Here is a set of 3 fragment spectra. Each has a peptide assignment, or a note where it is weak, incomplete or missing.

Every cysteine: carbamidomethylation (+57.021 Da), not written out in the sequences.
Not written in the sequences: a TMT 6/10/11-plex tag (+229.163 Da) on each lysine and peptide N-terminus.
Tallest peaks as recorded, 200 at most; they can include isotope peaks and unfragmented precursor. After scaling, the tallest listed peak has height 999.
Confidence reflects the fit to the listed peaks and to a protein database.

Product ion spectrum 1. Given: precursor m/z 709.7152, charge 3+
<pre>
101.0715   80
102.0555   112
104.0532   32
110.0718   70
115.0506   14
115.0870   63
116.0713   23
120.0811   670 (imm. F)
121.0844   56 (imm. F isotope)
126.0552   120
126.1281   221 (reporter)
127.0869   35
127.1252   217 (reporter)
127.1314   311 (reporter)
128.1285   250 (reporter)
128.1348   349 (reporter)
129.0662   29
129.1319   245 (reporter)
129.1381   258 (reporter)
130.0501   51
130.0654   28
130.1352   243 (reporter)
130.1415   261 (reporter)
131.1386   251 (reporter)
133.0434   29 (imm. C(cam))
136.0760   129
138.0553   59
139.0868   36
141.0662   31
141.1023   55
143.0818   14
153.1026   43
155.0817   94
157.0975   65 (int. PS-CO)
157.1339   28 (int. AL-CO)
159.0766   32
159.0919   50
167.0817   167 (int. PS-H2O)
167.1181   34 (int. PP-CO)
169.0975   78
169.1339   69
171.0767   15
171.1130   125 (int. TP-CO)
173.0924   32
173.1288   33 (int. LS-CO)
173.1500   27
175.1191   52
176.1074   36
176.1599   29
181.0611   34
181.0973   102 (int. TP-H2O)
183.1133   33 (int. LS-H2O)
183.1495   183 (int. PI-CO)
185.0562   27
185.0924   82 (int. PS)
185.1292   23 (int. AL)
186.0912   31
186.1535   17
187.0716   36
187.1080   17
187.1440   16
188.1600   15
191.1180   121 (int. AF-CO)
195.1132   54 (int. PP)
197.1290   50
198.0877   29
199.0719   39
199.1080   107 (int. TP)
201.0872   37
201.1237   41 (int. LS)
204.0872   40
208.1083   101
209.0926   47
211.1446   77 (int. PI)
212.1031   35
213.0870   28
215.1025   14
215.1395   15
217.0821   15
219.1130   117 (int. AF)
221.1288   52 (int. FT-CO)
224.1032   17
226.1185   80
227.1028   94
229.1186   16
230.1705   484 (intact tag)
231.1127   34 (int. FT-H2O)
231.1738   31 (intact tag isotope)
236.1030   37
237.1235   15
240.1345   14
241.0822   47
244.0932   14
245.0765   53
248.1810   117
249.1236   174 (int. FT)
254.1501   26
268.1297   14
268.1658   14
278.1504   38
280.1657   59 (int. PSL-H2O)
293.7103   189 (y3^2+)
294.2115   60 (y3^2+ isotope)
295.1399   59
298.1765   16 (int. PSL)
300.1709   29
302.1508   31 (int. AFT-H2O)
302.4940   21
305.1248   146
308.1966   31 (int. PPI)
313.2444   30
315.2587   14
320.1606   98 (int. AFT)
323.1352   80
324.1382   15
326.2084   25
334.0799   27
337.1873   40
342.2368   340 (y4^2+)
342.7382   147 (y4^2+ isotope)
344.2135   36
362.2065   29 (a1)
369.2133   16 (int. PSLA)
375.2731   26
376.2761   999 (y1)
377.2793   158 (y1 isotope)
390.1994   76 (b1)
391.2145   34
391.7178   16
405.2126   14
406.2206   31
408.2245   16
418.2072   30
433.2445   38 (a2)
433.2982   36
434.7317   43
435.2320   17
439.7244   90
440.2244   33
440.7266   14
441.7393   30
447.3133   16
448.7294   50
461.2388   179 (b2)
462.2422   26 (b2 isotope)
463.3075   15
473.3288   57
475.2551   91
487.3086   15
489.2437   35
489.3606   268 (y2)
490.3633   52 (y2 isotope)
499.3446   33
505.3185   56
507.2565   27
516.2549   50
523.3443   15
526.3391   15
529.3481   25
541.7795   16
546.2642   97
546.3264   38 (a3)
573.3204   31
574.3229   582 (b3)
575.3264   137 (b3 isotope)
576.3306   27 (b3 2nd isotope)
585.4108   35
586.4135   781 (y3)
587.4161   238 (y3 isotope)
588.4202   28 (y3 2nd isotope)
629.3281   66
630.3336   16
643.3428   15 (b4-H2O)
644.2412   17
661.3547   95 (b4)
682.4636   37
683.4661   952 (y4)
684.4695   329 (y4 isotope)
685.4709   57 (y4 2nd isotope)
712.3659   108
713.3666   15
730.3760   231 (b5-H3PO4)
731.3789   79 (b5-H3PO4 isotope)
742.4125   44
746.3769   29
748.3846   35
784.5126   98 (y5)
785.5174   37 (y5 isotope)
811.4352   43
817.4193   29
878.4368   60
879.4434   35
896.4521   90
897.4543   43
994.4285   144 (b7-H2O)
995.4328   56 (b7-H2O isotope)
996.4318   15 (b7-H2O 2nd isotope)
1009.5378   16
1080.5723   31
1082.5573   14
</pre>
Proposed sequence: CALSS[+79.9663]PSLAFTPPIK
Probability: 90%
Other possibilities: CALSSPS[+79.9663]LAFTPPIK (prob. 5%)
Share of listed intensity explained: 71%; From protein: Nucleoporin NUP35 (NUP35, Q8NFH5); Observed mass: 2126.124 Da

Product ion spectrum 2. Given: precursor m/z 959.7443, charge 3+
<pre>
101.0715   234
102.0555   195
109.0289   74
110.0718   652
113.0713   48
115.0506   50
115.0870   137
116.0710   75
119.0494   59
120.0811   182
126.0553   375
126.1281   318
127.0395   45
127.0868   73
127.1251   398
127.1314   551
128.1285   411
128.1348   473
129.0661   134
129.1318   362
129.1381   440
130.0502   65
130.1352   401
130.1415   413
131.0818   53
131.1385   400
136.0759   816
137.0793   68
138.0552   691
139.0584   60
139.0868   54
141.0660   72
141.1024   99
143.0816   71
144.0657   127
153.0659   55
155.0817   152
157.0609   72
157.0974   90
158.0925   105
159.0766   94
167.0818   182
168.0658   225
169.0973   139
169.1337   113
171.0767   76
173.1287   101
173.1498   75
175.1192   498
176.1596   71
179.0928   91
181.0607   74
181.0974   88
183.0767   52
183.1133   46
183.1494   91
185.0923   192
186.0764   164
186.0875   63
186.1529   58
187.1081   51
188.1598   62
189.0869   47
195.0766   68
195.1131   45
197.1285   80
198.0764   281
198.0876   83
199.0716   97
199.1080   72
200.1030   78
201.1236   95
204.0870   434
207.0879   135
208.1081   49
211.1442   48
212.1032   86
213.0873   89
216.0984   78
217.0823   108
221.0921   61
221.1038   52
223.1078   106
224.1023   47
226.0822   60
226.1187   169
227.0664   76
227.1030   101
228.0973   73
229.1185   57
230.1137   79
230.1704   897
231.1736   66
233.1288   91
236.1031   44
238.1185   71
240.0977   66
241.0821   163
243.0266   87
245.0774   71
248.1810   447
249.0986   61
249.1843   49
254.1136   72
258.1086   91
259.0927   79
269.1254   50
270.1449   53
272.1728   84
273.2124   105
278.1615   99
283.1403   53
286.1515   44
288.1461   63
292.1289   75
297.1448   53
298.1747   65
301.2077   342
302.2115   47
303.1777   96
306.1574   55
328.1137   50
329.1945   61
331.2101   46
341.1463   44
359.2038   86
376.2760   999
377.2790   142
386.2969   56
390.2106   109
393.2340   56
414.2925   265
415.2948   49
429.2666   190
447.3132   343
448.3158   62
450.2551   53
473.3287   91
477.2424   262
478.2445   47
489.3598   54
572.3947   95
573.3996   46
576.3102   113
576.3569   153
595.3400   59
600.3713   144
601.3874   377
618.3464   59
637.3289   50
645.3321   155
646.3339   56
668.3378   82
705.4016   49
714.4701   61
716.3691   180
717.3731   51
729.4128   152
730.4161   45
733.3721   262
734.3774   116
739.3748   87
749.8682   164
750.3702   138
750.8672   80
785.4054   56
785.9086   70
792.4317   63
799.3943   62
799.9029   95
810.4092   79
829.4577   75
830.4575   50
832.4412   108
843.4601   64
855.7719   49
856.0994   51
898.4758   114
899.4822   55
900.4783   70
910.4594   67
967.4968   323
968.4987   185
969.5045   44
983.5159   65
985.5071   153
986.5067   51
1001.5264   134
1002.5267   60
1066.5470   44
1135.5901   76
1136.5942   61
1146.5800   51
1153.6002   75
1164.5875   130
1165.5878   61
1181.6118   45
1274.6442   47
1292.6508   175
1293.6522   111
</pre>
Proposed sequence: no confident match
Observed mass: 2876.211 Da

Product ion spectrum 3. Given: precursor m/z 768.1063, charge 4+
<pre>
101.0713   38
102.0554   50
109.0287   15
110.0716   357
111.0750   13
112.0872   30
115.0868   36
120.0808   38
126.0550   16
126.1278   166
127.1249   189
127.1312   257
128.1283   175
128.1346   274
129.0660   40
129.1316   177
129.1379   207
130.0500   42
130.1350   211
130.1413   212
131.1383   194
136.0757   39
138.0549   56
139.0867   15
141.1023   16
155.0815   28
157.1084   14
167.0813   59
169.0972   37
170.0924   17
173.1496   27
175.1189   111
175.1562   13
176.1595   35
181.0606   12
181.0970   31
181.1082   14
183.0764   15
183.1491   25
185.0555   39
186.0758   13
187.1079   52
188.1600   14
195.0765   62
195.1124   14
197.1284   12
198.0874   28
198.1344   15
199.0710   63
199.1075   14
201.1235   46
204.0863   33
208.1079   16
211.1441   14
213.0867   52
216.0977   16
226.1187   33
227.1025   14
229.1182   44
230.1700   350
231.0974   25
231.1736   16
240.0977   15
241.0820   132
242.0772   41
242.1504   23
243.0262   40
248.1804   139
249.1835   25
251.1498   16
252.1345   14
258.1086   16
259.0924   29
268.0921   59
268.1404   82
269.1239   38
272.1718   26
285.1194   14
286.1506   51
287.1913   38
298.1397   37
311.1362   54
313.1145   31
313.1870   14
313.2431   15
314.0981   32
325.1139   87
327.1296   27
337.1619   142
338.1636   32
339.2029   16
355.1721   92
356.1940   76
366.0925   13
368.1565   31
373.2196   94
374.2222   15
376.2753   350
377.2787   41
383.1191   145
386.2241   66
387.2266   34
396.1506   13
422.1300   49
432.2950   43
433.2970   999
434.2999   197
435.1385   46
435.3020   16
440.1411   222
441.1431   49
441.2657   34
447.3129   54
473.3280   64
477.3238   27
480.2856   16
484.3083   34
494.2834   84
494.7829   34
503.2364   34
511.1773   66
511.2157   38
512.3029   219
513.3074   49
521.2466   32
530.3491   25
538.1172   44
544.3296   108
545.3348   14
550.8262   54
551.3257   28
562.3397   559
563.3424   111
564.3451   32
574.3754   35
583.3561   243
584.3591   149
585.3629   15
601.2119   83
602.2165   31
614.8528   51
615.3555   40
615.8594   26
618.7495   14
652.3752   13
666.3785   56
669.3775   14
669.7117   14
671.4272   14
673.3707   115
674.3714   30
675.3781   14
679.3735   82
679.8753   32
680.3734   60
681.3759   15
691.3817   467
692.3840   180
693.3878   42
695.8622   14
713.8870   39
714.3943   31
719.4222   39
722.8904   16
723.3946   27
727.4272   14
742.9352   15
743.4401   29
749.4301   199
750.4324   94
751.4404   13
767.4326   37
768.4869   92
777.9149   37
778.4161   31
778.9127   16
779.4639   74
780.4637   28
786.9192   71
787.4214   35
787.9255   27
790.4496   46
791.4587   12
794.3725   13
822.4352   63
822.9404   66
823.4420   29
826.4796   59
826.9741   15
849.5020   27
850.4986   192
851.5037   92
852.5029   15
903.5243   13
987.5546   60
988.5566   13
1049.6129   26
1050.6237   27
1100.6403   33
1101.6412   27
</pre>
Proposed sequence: unidentified
Observed mass: 3068.396 Da

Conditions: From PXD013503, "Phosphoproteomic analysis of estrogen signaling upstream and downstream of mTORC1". The sample is from Homo sapiens. The study examines how estrogen signaling in breast cancer cells acts upstream and downstream of mTORC1 by comparing phosphoproteomes of cells treated with estrogen alone or with estrogen plus the mTOR inhibitor rapamycin. The samples were TMT-labelled and pooled, and each run holds all conditions mixed. The mass spectrometer was Q Exactive.